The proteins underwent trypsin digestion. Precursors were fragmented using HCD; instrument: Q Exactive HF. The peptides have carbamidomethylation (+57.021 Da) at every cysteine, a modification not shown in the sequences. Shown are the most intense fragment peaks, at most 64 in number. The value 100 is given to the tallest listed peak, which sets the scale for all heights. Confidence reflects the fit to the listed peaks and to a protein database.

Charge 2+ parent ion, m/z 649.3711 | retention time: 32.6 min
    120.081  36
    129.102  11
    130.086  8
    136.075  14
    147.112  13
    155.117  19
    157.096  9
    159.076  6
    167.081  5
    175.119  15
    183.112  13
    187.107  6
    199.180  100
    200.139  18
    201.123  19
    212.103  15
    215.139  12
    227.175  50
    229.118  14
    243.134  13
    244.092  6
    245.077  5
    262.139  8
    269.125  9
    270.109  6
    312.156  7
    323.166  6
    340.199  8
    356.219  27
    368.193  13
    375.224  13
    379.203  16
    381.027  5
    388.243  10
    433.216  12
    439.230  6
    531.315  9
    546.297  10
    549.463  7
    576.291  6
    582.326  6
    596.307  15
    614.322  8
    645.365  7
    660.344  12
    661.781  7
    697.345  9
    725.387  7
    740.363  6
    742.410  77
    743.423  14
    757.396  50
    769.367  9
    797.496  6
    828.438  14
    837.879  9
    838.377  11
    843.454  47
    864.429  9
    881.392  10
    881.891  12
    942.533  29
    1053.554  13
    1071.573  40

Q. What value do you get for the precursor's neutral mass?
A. Result 1296.728 Da; calc: (m/z − 1.00728) × 2.

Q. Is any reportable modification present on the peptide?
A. None to report.

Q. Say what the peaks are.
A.
* 129.10 = y1-H2O
* 130.09 = y1-NH3
* 147.11 = y1
* 157.10 = internal-GV
* 183.11 = internal-VT-H2O
* 199.18 = a2
* 201.12 = internal-VT
* 212.10 = internal-PN
* 215.14 = internal-IE-CO
* 227.18 = b2
* 229.12 = internal-EV
* 243.13 = internal-IE
* 262.14 = y2
* 269.13 = internal-PNG
* 356.22 = b3
* 368.19 = internal-PNGV
* 375.22 = y3
* 531.32 = y5
* 596.31 = internal-PNGVID
* 645.37 = y6
* 725.39 = y7-NH3
* 742.41 = y7
* 843.45 = y8
* 942.53 = y9
* 1053.55 = y10-H2O
* 1071.57 = y10

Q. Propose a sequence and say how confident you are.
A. IIEVTPNGVIDK, 0.99

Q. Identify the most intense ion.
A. The annotation at m/z 199.180 is a2, which stands for the first 2 residues (II), charge 1+, minus CO.

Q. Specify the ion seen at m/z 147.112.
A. The identity of the m/z 147.112 peak is y1: the last residue (K), charge 1+.

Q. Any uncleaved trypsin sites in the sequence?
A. Count: 0.

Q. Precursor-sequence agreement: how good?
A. Theory gives m/z 649.3717; the error is then -1.0 ppm.